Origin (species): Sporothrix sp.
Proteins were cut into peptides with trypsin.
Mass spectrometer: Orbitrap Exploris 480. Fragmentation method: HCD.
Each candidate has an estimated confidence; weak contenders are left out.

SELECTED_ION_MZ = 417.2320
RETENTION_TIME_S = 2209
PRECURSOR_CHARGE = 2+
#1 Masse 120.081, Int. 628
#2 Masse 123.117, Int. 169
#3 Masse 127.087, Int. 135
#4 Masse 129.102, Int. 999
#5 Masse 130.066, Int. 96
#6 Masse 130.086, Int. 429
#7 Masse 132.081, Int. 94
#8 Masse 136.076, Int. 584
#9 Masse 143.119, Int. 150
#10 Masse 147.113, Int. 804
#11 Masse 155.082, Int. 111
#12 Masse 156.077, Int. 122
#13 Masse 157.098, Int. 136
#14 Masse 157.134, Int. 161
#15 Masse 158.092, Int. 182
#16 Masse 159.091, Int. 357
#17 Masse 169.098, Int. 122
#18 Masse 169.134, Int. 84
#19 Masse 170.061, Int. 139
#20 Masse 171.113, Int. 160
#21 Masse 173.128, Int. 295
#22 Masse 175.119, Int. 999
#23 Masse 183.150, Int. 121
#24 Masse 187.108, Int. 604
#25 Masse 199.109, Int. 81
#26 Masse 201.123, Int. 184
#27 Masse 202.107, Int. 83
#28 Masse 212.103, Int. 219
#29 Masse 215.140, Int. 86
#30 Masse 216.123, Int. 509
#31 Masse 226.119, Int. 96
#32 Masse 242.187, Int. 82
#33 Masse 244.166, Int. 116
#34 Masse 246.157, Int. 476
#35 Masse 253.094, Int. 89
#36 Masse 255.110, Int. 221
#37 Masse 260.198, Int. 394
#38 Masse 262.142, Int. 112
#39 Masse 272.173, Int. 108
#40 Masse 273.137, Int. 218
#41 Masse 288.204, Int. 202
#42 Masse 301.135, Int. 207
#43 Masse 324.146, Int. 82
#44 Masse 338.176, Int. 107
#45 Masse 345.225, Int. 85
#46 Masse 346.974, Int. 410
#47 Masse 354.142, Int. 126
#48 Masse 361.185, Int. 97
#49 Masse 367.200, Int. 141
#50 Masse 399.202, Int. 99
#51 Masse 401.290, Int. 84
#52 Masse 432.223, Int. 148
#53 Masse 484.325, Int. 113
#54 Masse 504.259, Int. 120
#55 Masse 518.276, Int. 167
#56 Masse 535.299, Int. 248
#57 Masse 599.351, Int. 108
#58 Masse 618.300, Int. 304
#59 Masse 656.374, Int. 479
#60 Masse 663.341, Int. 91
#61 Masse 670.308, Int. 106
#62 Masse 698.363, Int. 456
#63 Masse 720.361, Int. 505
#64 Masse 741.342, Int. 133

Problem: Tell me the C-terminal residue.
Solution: Arginine, i.e. R.

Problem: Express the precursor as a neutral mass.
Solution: Evaluating 2 × (m/z − 1.00728) gives 832.449 Da.

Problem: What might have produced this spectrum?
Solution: LGDM(ox)ILR (confident)

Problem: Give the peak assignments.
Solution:
m/z 143.119: a2+
m/z 158.092: y1-NH3+
m/z 171.113: b2+
m/z 175.119: y1+
m/z 288.204: y2+
m/z 401.290: y3+
m/z 484.325: y4-CH4SO+
m/z 599.351: y5-CH4SO+
m/z 656.374: y6-CH4SO+
m/z 663.341: y5+
m/z 720.361: y6+